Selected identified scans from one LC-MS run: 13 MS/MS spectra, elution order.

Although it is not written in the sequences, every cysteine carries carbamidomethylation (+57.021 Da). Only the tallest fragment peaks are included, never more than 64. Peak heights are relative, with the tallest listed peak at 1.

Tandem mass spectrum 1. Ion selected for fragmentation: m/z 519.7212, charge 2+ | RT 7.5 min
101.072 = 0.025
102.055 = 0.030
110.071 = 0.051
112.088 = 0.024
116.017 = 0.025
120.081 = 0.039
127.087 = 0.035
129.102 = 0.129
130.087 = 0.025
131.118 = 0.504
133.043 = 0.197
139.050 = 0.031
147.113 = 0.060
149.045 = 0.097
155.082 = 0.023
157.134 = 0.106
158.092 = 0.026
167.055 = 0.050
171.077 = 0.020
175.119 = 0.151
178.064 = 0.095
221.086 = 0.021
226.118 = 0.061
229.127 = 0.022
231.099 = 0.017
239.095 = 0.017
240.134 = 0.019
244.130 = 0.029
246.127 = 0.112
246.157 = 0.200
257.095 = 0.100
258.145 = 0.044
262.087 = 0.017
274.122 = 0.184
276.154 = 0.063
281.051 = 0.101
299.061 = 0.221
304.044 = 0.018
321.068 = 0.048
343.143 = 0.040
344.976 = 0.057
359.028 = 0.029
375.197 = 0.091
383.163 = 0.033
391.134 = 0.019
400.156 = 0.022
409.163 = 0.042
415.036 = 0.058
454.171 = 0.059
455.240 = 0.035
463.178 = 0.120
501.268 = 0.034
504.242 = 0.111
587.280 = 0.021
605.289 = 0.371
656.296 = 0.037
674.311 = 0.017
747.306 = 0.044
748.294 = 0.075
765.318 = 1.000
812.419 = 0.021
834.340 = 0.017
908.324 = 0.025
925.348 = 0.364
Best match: LCCTEEAR, 99%
Elemental formula: C39H67N13O16S2
Interpreted peaks:
y6: 765.318
y5: 605.289
y7: 925.348
y2: 246.157
imm. C(cam): 133.043
b2: 274.122
y1: 175.119
y7++: 463.178
a2: 246.127
y4: 504.242
y3: 375.197
y6-NH3: 748.294
y7-H2O++: 454.171
int. CC: 321.068
y6-H2O: 747.306
y6++: 383.163
imm. E: 102.055
y1-NH3: 158.092
y7-NH3: 908.324
imm. R-NH3: 112.088
y2-NH3: 229.127
y5-H2O: 587.280
int. TE: 231.099
int. CT: 262.087

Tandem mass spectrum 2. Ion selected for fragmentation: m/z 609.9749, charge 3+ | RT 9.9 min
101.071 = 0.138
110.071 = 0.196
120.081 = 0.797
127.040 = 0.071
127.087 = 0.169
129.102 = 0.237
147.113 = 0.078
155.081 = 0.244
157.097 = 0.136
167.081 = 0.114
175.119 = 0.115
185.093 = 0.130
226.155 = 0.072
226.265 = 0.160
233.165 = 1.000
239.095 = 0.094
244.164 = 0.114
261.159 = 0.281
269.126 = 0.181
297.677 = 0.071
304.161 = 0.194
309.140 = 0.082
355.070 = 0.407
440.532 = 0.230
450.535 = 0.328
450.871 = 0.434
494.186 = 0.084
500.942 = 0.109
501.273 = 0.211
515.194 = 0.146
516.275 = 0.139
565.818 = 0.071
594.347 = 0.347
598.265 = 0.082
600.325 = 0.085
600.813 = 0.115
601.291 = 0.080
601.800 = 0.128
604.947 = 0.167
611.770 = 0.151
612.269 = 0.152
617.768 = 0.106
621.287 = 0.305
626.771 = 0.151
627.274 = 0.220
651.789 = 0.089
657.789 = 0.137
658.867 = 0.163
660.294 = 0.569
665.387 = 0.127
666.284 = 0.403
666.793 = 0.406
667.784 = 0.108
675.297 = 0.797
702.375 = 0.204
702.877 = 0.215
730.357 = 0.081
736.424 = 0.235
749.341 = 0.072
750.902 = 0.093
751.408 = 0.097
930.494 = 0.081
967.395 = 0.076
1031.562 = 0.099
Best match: (pyro)-QESPSVSVTGHAAPGHKR, 99%
Elemental formula: C77H122N26O26
Interpreted peaks:
y5: 594.347
y7: 736.424
y14++ iso1: 702.877
y14++: 702.375
imm. H: 110.071
y13++: 658.867
y10++: 516.275
imm. Q: 101.071
y6: 665.387
y1: 175.119
y12-NH3++: 600.813
y15+++: 500.942
y10: 1031.562
y15++ iso1: 751.408
y15++: 750.902
y12-H2O++: 600.325
b5-H2O: 494.186
y9: 930.494
y5++: 297.677
y11++: 565.818

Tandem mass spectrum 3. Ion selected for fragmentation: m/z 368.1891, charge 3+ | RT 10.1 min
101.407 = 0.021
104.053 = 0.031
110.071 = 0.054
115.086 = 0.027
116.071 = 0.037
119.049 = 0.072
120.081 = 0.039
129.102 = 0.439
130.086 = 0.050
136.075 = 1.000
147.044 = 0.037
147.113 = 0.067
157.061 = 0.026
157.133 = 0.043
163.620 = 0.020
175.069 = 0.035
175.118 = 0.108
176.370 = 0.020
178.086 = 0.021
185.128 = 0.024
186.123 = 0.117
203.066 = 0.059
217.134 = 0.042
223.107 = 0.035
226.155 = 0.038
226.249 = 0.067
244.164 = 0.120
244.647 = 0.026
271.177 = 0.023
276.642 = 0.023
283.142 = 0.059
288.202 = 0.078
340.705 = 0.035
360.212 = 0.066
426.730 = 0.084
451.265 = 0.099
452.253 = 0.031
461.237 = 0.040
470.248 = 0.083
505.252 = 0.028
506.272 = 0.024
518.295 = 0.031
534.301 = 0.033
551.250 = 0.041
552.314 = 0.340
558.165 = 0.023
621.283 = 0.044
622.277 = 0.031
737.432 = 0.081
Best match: YSDGKTYLR, 99%
Elemental formula: C49H75N13O16
Interpreted peaks:
imm. Y: 136.075
y4: 552.314
int. GK: 186.123
y1: 175.118
y3: 451.265
y7++: 426.730
y8++: 470.248
y6: 737.432
y2: 288.202
y6-H2O++: 360.212
int. SD: 203.066
b5: 551.250
y8-H2O++: 461.237
a2: 223.107
y5++: 340.705
y4-H2O: 534.301
y2-NH3: 271.177

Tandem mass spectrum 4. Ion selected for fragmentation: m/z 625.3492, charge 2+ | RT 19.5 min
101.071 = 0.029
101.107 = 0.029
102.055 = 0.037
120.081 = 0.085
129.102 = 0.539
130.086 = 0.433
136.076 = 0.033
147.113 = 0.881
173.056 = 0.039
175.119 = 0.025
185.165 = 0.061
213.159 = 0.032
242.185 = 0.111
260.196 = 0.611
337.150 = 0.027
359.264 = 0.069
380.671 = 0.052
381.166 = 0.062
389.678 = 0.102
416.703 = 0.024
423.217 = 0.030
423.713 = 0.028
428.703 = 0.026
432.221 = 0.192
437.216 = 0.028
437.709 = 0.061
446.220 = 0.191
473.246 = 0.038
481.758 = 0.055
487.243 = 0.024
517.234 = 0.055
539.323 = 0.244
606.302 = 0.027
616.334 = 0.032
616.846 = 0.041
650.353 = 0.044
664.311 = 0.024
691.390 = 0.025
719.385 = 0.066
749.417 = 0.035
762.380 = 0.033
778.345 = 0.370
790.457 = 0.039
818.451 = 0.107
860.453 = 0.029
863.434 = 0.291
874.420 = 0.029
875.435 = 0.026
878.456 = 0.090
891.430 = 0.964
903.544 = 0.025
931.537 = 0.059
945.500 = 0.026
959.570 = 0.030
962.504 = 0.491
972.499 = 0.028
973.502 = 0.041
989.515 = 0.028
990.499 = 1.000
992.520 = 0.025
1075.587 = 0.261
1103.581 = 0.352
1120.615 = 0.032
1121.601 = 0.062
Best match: GDTSRFNLVLK, 99%
Elemental formula: C55H92N16O17
Interpreted peaks:
b9: 990.499
b8: 891.430
y1: 147.113
y2: 260.196
y1-H2O: 129.102
a9: 962.504
y1-NH3: 130.086
b7: 778.345
b10: 1103.581
a8: 863.434
a10: 1075.587
y9++: 539.323
b8++: 446.220
y2-H2O: 242.185
b7++: 389.678
imm. F: 120.081
y3: 359.264
b7-NH3++: 381.166
int. LV-CO: 185.165
b8-NH3++: 437.709
b5: 517.234
b7-H2O++: 380.671
b2: 173.056
int. LV: 213.159
y8-NH3: 959.570
imm. K: 101.107
b8-H2O++: 437.216
b9-NH3++: 487.243

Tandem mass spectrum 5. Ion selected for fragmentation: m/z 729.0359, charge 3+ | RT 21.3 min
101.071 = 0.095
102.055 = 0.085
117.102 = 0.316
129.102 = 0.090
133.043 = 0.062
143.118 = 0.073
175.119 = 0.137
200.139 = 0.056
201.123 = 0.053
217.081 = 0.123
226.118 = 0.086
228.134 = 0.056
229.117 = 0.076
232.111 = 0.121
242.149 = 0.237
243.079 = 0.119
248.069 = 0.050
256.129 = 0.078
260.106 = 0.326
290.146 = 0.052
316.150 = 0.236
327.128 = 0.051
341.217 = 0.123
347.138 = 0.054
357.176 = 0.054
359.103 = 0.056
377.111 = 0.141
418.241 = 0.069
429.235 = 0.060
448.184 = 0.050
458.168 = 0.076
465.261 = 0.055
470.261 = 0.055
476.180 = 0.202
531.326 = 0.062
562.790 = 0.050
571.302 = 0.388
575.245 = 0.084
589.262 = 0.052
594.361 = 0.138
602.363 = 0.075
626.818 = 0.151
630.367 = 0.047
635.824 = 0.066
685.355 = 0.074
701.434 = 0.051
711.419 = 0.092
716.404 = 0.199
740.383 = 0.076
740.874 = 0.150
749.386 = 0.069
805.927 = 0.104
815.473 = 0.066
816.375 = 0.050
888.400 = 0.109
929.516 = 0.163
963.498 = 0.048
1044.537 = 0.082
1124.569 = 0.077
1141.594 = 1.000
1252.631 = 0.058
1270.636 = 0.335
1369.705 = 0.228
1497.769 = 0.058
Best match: VCSEVLQVEPDNVNALKDR, 99%
Elemental formula: C91H153N27O33S
Interpreted peaks:
y10: 1141.594
y10++: 571.302
y11: 1270.636
b2: 260.106
int. LQ: 242.149
int. SEV: 316.150
y12: 1369.705
b4: 476.180
y6: 716.404
y8: 929.516
y11-H2O++: 626.818
y13-NH3++: 740.874
int. CSE: 377.111
y1: 175.119
int. VLQ: 341.217
int. SE: 217.081
a2: 232.111
y14++: 805.927
imm. Q: 101.071
imm. E: 102.055
b5: 575.245
y9: 1044.537
y10-NH3: 1124.569
b4-H2O: 458.168
int. EV: 229.117
y13-H2O++: 740.383
y5: 602.363
y12++: 685.355
y13++: 749.386
y3: 418.241
y11++: 635.824
y7: 815.473
imm. C(cam): 133.043
y4: 531.326
int. SEVL: 429.235
y13: 1497.769
y11-H2O: 1252.631
int. QV-CO: 200.139
int. QV: 228.134
int. CSE-H2O: 359.103
y8++: 465.261
int. EVLQ: 470.261
b3: 347.138
int. QVE: 357.176
int. EV-CO: 201.123
y2: 290.146
int. PDN: 327.128
int. CS: 248.069
y10-NH3++: 562.790
a4: 448.184
y17++: 963.498

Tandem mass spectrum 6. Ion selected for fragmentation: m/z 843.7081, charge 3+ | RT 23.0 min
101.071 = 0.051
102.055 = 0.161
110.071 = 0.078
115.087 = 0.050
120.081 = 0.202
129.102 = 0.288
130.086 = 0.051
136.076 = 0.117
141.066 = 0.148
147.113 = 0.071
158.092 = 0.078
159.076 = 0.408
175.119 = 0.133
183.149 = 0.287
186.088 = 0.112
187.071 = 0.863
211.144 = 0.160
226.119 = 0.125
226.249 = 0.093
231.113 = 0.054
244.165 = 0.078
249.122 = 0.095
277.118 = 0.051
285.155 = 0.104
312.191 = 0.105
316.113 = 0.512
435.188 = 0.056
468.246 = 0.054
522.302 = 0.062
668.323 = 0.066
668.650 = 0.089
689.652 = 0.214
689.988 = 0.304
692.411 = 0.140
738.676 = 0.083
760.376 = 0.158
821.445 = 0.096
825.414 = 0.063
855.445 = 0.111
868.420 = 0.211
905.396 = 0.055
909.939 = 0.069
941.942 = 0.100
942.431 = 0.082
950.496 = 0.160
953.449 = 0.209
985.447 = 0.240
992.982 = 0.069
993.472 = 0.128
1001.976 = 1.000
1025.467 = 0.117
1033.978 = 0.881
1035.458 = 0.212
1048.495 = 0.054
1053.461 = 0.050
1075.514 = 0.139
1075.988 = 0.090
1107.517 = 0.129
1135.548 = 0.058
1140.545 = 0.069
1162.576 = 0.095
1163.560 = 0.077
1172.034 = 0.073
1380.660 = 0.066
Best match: GEEFPSM(ox)SESRNPDEEGLFTVR, 99%
Elemental formula: C106H161N29O41S
Interpreted peaks:
y18-CH4SO++: 1001.976
y18++: 1033.978
b2: 187.071
b3: 316.113
a2: 159.076
y17++: 985.447
y15++: 868.420
y17-CH4SO++: 953.449
imm. F: 120.081
imm. E: 102.055
y8: 950.496
y13++: 760.376
y6: 692.411
y19-CH4SO++: 1075.514
y1: 175.119
y19++: 1107.517
y18-NH3++: 1025.467
y16++: 941.942
y7: 821.445
int. FT: 249.122
y10: 1162.576
y19+++: 738.676
y1-NH3: 158.092
y20++: 1172.034
y16-CH4SO++: 909.939
y4: 522.302
int. FT-H2O: 231.113
y9-NH3: 1048.495
int. EF: 277.118

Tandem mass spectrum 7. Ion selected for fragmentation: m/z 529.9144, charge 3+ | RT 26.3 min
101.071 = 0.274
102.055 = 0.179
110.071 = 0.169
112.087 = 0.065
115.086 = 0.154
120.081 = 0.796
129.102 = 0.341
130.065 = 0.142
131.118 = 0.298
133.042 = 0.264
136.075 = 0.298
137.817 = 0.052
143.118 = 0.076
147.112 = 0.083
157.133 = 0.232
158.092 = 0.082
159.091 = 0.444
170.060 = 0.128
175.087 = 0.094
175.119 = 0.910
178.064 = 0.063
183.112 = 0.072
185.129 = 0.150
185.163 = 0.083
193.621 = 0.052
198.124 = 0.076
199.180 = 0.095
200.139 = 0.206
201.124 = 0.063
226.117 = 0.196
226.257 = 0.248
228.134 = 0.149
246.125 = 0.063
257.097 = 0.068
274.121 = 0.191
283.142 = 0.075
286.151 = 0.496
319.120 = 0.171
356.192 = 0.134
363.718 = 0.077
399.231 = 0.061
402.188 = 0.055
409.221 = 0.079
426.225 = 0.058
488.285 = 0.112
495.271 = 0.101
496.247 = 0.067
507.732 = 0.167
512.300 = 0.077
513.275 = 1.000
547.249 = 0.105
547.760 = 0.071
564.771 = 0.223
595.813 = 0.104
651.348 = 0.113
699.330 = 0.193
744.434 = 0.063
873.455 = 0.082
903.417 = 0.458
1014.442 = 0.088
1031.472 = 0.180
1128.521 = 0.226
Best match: LCWPQGFSWNHR, 99%
Elemental formula: C73H98N22O17S
Interpreted peaks:
y1: 175.119
imm. F: 120.081
y7: 903.417
imm. W: 159.091
imm. Q: 101.071
imm. C(cam): 133.042
y9: 1128.521
y9++: 564.771
y5: 699.330
b2: 274.121
y8: 1031.472
imm. H: 110.071
y8-NH3++: 507.732
y8-NH3: 1014.442
y1-NH3: 158.092
imm. R-NH3: 112.087
a2: 246.125
y3: 426.225

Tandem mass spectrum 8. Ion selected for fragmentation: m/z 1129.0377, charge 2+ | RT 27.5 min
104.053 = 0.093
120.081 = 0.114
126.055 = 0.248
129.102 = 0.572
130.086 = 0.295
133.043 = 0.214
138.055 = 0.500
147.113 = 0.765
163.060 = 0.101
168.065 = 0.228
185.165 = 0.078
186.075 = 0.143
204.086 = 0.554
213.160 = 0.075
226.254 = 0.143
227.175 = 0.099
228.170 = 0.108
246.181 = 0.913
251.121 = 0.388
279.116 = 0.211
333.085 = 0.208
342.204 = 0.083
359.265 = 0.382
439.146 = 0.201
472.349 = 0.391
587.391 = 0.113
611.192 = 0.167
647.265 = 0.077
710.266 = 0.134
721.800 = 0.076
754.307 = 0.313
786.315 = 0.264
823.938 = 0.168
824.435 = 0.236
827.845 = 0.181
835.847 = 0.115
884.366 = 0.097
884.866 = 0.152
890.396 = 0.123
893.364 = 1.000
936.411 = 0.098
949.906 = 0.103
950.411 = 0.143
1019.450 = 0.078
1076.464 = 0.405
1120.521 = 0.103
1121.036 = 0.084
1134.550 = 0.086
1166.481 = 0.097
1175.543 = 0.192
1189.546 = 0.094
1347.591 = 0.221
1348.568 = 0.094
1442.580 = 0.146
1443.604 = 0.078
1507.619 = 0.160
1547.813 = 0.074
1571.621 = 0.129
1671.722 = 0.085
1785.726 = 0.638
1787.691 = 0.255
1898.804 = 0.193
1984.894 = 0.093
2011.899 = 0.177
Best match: MFCGDVGENRFEEVDIIVK, 99%
Elemental formula: C98H153N25O32S2
Interpreted peaks:
b15++: 893.364
y2: 246.181
y1: 147.113
b15: 1785.726
y1-H2O: 129.102
y4: 472.349
a2: 251.121
y3: 359.265
y1-NH3: 130.086
b13++: 786.315
y14++ iso1: 824.435
imm. C(cam): 133.043
b2: 279.116
int. CGD: 333.085
b3: 439.146
b16: 1898.804
b17: 2011.899
y14++: 823.938
b5: 611.192
b15-H2O++ iso1: 884.866
b12: 1442.580
b16++ iso1: 950.411
b6: 710.266
b13: 1571.621
b14++: 835.847
imm. F: 120.081
y2-H2O: 228.170
b16++: 949.906
precursor-NH3++: 1120.521
int. II: 227.175
b15-H2O++: 884.366
b10: 1166.481
imm. M: 104.053
int. DII: 342.204
int. IV-CO: 185.165
b12++: 721.800
int. IV: 213.160
y13: 1547.813

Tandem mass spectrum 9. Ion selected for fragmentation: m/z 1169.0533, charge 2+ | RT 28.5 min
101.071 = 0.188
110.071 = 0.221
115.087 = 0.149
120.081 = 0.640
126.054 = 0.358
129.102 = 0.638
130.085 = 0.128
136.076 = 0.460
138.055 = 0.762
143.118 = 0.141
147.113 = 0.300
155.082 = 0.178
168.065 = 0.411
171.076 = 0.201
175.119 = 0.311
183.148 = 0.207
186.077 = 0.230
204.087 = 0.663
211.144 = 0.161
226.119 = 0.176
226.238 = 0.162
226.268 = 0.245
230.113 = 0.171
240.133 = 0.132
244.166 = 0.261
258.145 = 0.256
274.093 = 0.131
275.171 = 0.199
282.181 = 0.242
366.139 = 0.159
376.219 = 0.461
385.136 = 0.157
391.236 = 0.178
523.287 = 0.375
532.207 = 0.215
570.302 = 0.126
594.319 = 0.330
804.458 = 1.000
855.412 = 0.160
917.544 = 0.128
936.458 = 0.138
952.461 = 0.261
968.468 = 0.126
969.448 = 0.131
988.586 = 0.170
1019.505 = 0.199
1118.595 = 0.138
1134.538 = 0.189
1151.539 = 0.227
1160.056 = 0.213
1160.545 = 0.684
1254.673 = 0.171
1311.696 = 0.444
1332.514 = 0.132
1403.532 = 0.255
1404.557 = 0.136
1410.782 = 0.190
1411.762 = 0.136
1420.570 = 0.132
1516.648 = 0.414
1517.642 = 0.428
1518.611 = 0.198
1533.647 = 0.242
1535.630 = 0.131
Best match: QGDTFSCMVGHEALPLAFTQK, 99%
Elemental formula: C102H157N27O32S2
Interpreted peaks:
y7: 804.458
precursor-NH3++: 1160.545
imm. F: 120.081
y1-H2O: 129.102
y3: 376.219
y12: 1311.696
b14-NH3 iso1: 1517.642
b14-NH3: 1516.648
y4: 523.287
y5: 594.319
y1: 147.113
y2-NH3: 258.145
b13-NH3: 1403.532
int. ALP: 282.181
b14: 1533.647
imm. H: 110.071
b5-NH3: 532.207
precursor-H2O++: 1160.056
int. LP-CO: 183.148
y2: 275.171
y13: 1410.782
a1: 101.071
y11: 1254.673
int. TQ: 230.113
y9: 988.586
int. LP: 211.144
b4-NH3: 385.136
b13: 1420.570
b12-NH3: 1332.514
y1-NH3: 130.085
y8: 917.544
y17++: 968.468

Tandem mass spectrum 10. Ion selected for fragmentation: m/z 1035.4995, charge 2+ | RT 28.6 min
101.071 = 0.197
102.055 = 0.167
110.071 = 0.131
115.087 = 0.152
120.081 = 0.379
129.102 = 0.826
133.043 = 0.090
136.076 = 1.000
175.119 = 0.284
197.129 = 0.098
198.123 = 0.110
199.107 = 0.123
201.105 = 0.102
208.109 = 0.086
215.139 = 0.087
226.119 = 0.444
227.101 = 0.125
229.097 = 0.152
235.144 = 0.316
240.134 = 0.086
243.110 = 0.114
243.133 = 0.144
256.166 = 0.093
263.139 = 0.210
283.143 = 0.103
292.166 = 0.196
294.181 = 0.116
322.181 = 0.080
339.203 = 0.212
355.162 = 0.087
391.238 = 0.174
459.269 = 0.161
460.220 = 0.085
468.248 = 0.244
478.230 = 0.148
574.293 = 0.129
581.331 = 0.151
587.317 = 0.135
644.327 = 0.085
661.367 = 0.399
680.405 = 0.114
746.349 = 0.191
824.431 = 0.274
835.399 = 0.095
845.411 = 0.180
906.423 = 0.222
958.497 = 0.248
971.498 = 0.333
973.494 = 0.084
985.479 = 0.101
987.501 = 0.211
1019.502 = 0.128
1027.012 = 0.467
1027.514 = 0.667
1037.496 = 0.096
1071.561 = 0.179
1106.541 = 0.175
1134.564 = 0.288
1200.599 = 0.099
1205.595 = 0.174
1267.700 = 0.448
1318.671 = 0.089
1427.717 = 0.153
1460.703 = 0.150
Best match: (pyro)-QPLSSM(ox)CPVIIVGDDGQVR, 99%
Elemental formula: C87H144N24O30S2
Interpreted peaks:
y12: 1267.700
y1: 175.119
y9: 958.497
imm. Q: 101.071
y7: 746.349
y8: 845.411
y10: 1071.561
y4: 459.269
y13: 1427.717
b5-H2O: 478.230
y5: 574.293
a3: 294.181
imm. C(cam): 133.043
b3: 322.181

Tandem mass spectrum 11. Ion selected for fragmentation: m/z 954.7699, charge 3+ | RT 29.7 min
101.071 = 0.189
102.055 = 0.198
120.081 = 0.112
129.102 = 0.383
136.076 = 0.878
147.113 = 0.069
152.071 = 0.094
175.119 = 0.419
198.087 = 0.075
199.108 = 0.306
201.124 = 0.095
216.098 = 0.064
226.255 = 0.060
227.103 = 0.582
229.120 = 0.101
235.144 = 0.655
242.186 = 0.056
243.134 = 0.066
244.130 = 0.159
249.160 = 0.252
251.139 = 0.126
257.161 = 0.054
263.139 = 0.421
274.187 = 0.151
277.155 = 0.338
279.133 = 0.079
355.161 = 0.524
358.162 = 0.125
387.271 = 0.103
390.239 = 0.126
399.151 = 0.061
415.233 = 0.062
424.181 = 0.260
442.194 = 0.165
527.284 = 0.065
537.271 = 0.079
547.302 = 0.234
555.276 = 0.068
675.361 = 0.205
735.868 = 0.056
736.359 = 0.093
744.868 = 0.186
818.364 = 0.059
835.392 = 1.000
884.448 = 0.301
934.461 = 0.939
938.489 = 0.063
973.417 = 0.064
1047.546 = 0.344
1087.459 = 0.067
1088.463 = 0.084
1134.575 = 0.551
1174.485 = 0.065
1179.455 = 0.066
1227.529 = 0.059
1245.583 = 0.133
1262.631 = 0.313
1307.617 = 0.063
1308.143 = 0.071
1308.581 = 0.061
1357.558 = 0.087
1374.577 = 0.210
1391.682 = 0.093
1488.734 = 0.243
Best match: YLLFCM(ox)ENSAEPEQSLVCQCLVR, 99%
Elemental formula: C121H192N32O40S4
Interpreted peaks:
y6: 835.392
y7: 934.461
imm. Y: 136.076
int. EP: 227.103
y9: 1134.575
int. PEQ: 355.161
y1: 175.119
y8: 1047.546
b2: 277.155
y10: 1262.631
int. EP-CO: 199.108
a2: 249.160
y12: 1488.734
y4: 547.302
b11: 1374.577
y5: 675.361
imm. E: 102.055
imm. Q: 101.071
y12++: 744.868
int. PEQS: 442.194
y2: 274.187
b3: 390.239
imm. F: 120.081
y3: 387.271
int. SL: 201.124
y12-NH3++: 736.359
y11: 1391.682
b8 iso1: 1088.463
int. QS-H2O: 198.087
int. PEQSL: 555.276
b8: 1087.459
b9: 1174.485
b7: 973.417
int. QS: 216.098
y6-NH3: 818.364
y12-H2O++: 735.868
y2-NH3: 257.161

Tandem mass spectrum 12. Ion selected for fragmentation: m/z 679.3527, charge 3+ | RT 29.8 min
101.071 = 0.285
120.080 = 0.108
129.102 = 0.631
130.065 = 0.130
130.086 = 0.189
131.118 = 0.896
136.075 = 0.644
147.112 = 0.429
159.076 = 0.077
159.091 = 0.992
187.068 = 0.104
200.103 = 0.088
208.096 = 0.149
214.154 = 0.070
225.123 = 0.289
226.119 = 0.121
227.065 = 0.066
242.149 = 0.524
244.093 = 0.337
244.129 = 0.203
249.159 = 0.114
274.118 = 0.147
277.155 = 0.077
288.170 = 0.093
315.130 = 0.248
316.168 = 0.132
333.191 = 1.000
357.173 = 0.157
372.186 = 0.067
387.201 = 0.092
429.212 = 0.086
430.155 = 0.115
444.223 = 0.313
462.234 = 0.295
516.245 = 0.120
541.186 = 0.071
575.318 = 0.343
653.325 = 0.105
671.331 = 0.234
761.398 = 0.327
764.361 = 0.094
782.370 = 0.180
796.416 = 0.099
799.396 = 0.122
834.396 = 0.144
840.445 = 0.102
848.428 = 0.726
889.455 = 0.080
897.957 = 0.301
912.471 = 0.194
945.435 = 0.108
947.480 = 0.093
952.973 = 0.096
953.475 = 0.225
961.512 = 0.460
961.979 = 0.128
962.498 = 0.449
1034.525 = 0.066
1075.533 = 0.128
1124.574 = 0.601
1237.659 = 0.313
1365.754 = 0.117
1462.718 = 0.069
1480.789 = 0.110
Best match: IQDAQDKLYLSWLEWK, 99%
Elemental formula: C96H142N22O27
Interpreted peaks:
y2: 333.191
imm. W: 159.091
y6: 848.428
imm. Y: 136.075
y1-H2O: 129.102
y8: 1124.574
b2: 242.149
y7: 961.512
y1: 147.112
y4: 575.318
int. QD: 244.093
y5: 761.398
y3-H2O: 444.223
y9: 1237.659
y14++: 897.957
y3: 462.234
b2-NH3: 225.123
imm. Q: 101.071
int. QDA: 315.130
y15-NH3++: 953.475
int. DK: 244.129
b8: 912.471
y1-NH3: 130.086
b7-NH3: 782.370
b3: 357.173
int. SW: 274.118
y2-NH3: 316.168
y15++: 961.979
b9: 1075.533
b7: 799.396
int. SWLE: 516.245
y10: 1365.754
int. DAQD: 430.155
int. LY-CO: 249.159
y11: 1480.789
y13++: 840.445
y12-NH3++: 796.416
y15-H2O++: 952.973
int. LSW: 387.201
int. AQ: 200.103
int. WLE: 429.212
int. LY: 277.155
a2: 214.154
int. QDK: 372.186

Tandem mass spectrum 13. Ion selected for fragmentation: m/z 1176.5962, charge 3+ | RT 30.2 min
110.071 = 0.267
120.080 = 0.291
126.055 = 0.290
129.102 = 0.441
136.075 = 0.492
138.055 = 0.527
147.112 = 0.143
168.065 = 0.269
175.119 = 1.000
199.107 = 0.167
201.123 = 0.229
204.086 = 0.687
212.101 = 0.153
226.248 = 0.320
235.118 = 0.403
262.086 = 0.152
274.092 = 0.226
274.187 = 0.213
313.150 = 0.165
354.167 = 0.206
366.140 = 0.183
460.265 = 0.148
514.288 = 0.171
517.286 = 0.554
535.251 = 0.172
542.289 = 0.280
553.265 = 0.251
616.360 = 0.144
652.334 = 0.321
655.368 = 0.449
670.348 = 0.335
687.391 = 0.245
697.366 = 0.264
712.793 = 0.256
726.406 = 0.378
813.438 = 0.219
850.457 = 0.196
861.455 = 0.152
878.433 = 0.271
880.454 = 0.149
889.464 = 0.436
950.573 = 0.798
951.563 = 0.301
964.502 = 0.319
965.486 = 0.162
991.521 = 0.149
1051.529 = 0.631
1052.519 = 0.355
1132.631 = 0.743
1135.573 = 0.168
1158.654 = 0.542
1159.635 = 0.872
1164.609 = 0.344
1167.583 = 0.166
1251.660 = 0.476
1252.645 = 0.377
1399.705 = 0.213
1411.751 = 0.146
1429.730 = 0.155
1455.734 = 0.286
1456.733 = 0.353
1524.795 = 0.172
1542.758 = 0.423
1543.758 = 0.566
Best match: ESGPSLVKPSQTLSLTCTVSGFSLSNYAVGWVR, 99%
Elemental formula: C156H247N41O50S
Interpreted peaks:
y1: 175.119
y9: 1051.529
y14 iso1: 1543.758
y4: 517.286
imm. Y: 136.075
y11: 1251.660
y14: 1542.758
b28++: 1456.733
y10: 1164.609
b7: 670.348
b7-H2O: 652.334
y8: 964.502
imm. F: 120.080
y13: 1455.734
b14-H2O++: 697.366
b6-H2O: 553.265
y6: 687.391
b16++: 813.438
y2: 274.187
y7: 850.457
int. PSQ: 313.150
b10-NH3: 965.486
y26++: 1429.730
y3: 460.265
b14: 1411.751
y5: 616.360

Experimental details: Proteolysis was carried out with trypsin. The mass spectrometer was Orbitrap Exploris 480.